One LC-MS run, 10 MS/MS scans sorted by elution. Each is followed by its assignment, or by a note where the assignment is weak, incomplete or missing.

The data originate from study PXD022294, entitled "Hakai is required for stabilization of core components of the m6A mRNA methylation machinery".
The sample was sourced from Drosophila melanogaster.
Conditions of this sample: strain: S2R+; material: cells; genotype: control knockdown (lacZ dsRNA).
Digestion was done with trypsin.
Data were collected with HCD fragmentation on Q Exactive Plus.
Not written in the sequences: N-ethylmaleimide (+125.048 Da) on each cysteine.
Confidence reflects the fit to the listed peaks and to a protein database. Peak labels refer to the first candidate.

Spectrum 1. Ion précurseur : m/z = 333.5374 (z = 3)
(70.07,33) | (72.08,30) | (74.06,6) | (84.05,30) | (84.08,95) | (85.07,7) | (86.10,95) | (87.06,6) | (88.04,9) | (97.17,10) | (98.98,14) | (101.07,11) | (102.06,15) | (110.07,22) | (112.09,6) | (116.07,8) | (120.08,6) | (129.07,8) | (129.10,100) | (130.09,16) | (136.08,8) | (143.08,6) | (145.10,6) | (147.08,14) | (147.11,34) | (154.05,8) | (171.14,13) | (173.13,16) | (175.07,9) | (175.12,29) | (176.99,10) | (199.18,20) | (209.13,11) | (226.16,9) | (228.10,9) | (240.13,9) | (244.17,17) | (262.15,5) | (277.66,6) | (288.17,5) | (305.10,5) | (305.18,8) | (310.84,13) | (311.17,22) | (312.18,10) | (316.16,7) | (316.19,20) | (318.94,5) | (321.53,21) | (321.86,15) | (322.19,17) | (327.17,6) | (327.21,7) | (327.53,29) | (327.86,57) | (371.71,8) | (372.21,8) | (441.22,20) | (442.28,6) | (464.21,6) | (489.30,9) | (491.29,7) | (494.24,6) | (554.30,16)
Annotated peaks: nothing assigned
Assignment: unknown

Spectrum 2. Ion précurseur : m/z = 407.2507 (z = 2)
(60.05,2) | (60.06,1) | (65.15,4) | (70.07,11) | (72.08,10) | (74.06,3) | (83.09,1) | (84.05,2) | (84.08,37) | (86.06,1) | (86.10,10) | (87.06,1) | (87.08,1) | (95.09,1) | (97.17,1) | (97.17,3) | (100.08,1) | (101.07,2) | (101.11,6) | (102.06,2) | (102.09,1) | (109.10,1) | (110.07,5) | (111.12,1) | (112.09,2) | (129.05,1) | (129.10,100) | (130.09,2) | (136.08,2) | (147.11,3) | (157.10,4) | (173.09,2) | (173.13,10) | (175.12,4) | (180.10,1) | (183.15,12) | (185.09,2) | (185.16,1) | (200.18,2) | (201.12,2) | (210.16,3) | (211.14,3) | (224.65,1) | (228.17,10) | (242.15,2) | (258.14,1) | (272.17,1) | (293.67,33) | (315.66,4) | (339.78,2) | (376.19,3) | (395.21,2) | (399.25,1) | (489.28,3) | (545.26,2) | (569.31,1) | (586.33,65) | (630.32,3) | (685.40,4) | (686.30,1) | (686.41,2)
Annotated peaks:
imm S	60.05
imm P	70.07
imm V	72.08
imm K-NH3	84.08
imm L/I	86.10
imm N	87.06
a1	101.11
imm R-NH3	112.09
y1	175.12
a2	200.18
b2-H2O	210.16
b2-NH3	211.14
b2	228.17
y5(2+)	293.67
y3	376.19
y4	489.28
y5-NH3	569.31
y5	586.33
y6	685.40
Assignment: KVPINSR
Assignment confidence: 85%
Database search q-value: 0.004 | Species: Drosophila melanogaster | Residues the ladder does not order: N5-S6

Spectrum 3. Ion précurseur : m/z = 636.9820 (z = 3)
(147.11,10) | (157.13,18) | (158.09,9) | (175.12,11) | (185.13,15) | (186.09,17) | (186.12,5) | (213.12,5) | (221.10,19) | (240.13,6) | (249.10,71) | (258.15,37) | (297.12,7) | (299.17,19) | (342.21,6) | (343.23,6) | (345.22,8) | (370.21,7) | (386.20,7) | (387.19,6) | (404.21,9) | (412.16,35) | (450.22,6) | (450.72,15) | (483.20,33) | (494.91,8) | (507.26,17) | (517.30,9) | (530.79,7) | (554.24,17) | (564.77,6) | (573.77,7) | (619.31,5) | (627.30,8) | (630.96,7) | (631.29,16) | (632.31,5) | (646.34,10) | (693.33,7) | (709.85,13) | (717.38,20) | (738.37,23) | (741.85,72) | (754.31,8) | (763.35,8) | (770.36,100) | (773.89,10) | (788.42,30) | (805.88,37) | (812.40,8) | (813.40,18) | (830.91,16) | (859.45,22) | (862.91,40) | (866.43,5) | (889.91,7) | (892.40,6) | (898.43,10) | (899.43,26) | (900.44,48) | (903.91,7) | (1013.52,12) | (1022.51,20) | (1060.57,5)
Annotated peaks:
a2	157.13
y1-NH3	158.09
y1	175.12
b2	185.13
b3	299.17
a4	342.21
y3	345.22
b4	370.21
y12(2+)	693.33
y13-CH4SO(2+)	709.85
y14-CH4SO(2+)	738.37
y13(2+)	741.85
y14(2+)	770.36
y15-CH4SO(2+)	773.89
y15(2+)	805.88
y16-CH4SO(2+)	830.91
y16(2+)	862.91
y17-NH3(2+)	889.91
y17(2+)	898.43
Assignment: LANAGPSSRPM(ox)TYSDAVR
Assignment confidence: 90%
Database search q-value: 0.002 | Species: Drosophila melanogaster | Residues the ladder does not order: S7-D15, A16-V17

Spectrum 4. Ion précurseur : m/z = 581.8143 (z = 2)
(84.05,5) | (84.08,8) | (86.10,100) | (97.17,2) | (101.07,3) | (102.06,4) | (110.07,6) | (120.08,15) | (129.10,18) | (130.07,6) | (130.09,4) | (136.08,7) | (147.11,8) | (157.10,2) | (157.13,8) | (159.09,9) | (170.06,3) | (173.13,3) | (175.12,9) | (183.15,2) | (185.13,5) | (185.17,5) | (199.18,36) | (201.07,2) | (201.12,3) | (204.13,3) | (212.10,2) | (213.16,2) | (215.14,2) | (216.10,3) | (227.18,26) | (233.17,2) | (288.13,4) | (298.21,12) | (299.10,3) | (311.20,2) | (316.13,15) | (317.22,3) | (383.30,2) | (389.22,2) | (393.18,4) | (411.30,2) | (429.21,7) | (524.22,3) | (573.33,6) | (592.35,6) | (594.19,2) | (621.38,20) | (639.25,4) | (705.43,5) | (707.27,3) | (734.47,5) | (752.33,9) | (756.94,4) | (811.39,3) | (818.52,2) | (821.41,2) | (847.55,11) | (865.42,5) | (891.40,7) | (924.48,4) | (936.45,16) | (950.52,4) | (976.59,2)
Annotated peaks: nothing assigned
Assignment: unknown

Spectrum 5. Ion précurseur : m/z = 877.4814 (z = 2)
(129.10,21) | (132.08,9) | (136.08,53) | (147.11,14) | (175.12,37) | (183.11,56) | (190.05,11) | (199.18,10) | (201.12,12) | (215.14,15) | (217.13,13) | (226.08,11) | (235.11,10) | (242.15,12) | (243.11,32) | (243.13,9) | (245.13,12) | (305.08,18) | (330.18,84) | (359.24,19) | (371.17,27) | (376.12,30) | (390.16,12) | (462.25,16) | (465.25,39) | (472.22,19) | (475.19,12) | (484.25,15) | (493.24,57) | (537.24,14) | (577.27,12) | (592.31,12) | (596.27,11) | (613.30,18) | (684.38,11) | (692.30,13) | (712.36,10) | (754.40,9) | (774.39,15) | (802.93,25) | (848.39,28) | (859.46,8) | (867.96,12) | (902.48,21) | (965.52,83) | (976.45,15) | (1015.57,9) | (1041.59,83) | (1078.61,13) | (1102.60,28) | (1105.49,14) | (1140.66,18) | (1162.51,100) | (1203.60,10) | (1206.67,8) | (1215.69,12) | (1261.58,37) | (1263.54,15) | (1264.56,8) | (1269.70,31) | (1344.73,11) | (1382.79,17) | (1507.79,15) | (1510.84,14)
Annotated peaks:
y1-H2O	129.10
imm Y	136.08
y1	147.11
b2-NH3	226.08
b2	243.11
b3	371.17
b4	484.25
b5-NH3	596.27
b5	613.30
y5	684.38
b6	712.36
y8	1041.59
y9	1140.66
y10	1269.70
y11	1382.79
y12	1510.84
Assignment: NQQLEVPFIAFYRK isolated at M+1
Assignment confidence: 85%
Residues the ladder does not order: N1-Q2, P7-I9, A10-R13

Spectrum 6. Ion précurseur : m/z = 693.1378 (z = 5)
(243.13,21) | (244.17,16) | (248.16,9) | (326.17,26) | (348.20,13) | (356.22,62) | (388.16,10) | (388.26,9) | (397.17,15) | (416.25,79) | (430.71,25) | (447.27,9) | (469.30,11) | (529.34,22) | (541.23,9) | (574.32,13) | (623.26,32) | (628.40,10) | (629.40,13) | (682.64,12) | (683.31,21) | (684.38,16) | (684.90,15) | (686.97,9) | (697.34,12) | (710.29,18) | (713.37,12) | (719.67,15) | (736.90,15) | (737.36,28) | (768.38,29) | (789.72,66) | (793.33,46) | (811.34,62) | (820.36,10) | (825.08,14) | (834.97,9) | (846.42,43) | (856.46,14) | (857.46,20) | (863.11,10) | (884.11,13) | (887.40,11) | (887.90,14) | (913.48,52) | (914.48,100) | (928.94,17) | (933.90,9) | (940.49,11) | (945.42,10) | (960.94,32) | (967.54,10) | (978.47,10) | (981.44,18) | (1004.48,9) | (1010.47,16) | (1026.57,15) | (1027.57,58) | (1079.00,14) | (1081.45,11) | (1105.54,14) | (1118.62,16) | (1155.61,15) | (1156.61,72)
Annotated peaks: nothing assigned
Assignment: unassigned

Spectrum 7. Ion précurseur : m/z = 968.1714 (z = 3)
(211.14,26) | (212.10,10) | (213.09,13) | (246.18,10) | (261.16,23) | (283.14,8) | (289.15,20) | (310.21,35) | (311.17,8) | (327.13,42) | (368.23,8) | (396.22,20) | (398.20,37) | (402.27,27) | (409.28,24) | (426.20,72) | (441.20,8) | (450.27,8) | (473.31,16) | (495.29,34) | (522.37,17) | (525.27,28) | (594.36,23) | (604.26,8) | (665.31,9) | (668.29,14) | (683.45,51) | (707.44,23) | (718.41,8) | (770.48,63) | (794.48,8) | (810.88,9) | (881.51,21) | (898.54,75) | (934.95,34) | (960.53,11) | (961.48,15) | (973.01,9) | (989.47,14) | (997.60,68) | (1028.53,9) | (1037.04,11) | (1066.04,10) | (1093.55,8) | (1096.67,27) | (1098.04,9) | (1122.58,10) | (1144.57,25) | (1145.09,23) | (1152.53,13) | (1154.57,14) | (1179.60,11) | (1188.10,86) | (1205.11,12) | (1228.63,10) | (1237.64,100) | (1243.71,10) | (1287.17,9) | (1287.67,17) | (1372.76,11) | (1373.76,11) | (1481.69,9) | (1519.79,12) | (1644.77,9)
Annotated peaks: nothing assigned
Assignment: unassigned

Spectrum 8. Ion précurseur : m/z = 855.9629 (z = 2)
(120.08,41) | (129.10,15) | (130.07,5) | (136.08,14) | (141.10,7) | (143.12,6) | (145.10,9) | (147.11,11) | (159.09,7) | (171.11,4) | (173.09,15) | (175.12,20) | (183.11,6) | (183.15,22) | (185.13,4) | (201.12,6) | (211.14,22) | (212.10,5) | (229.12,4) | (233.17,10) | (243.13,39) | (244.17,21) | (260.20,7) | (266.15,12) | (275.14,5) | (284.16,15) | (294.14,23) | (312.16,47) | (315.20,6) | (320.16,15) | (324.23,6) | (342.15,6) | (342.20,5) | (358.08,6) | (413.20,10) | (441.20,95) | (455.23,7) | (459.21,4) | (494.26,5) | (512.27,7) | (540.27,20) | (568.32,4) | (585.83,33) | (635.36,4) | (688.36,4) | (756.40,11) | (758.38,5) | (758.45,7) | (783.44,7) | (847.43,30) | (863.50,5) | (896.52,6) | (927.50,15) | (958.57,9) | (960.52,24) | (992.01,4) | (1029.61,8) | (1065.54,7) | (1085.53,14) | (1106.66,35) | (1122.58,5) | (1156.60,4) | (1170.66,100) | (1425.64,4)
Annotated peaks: nothing assigned
Assignment: not identified

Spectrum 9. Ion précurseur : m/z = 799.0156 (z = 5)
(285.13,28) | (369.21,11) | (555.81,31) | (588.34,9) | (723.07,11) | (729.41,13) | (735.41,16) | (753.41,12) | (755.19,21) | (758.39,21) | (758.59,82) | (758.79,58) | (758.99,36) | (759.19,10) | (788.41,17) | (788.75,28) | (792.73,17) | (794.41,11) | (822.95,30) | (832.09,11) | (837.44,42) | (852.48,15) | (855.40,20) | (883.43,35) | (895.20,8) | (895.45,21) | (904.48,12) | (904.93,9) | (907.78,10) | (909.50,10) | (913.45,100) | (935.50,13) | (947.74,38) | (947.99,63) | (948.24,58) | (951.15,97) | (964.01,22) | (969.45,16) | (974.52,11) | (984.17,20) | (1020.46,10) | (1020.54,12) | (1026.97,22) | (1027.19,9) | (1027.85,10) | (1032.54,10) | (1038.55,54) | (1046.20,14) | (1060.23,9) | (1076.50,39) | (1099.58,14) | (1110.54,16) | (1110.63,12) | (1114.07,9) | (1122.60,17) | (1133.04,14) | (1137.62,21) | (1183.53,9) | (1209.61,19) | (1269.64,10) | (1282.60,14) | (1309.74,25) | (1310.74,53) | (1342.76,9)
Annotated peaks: nothing assigned
Assignment: unknown

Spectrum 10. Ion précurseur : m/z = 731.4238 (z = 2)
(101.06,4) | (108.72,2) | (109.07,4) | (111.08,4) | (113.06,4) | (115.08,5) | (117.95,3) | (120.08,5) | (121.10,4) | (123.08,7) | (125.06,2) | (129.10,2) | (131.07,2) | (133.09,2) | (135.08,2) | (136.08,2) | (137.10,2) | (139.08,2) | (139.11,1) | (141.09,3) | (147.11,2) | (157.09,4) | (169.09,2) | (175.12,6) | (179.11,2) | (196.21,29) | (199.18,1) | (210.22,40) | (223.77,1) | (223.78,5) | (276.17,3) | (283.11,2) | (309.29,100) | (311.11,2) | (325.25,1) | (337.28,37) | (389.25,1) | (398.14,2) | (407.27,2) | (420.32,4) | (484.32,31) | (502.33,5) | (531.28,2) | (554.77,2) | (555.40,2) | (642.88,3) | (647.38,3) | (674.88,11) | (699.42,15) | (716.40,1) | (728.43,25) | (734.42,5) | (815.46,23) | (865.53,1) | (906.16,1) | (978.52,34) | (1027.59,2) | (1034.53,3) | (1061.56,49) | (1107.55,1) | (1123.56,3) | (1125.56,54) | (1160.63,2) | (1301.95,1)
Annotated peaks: nothing assigned
Assignment: no confident match